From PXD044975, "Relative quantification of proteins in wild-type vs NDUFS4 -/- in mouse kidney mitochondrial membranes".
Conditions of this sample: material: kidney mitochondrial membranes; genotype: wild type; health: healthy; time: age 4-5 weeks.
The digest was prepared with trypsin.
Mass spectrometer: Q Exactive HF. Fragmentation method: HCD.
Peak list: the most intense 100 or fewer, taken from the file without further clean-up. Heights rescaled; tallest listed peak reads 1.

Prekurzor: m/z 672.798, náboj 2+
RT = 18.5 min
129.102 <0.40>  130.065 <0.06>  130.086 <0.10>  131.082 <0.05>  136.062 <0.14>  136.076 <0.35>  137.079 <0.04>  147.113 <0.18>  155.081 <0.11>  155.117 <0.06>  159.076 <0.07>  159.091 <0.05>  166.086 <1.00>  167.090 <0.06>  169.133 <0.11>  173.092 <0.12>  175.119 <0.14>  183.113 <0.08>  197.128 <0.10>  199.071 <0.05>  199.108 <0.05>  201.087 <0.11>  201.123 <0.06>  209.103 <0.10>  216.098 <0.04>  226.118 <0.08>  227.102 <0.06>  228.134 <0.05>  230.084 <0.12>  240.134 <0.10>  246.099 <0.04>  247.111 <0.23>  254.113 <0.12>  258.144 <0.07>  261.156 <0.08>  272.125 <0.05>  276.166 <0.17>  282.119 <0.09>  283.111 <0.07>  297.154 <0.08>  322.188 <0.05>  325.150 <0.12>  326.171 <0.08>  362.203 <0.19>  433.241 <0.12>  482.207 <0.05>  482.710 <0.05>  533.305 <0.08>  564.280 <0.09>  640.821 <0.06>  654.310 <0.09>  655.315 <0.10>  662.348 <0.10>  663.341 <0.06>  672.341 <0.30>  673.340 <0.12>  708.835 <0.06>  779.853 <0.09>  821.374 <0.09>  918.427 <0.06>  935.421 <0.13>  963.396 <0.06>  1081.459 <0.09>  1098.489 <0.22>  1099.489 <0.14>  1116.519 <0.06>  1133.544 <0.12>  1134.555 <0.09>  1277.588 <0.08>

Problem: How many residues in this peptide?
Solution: Peptide length = 11 residues.

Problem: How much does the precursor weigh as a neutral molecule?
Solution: That works out to 1343.581 Da: (m/z − 1.00728) × 2.

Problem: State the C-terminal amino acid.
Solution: Lysine, symbol K.

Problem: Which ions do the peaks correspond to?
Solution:
ion	m/z
y1-H2O	129.102
y1-NH3	130.086
immonium Y	136.076
immonium Y isotope	137.079
y1	147.113
b2-CH4SO	183.113
b2	247.111
y2-NH3	258.144
y3	362.203
y4	433.241
y5	564.280
y7	821.374
y8	935.421
y9-NH3	1081.459
y9	1098.489
y9 isotope	1099.489

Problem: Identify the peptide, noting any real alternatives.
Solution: VM[Oxidation]YNEQMASQK
How sure: 0.99
Close rivals: none

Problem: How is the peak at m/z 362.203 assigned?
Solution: At m/z 362.203 the ion is y3, which denotes the last 3 residues (SQK), charge 1+.

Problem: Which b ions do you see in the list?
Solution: b2.